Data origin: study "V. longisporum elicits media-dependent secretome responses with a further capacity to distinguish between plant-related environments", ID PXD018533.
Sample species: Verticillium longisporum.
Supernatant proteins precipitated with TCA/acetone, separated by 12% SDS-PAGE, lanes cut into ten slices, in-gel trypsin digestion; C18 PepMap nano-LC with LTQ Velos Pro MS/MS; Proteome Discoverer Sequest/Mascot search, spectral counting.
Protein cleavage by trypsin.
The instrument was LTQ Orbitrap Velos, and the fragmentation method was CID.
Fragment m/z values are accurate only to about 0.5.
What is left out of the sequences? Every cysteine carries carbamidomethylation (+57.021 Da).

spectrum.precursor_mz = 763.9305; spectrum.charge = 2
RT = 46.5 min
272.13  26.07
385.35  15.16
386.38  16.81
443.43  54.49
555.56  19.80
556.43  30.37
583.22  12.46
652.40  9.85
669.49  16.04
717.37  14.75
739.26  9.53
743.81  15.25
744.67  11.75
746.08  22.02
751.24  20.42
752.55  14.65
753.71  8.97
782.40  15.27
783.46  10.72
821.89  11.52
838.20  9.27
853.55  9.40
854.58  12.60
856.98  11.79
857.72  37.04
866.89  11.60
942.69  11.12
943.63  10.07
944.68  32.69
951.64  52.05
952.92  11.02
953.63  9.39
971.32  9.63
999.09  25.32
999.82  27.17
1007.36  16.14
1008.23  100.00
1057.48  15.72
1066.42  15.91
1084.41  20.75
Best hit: IVGEALSSTILGGGPR
Conf.: 99%
Mods: none | Molecular formula: C66H115N19O22 | Calculated monoisotopic mass: 1525.8464 Da | Intensity explained: 38% | Measured neutral mass: 1525.846 Da | Order taken from the database: I1-A5, S8-T9, P15-R16
Identified fragments:
mz,ion
272.13,y2+
386.38,y4+
443.43,y5+
555.56,a6+
556.43,y6+
583.22,b6+
652.40,b7-H2O+ or y7-NH3+
669.49,y7+
752.55,y8-H2O+
753.71,y8-H2O+ 13C
857.72,y9+
944.68,y10+
953.63,b10-H2O+
1057.48,y11+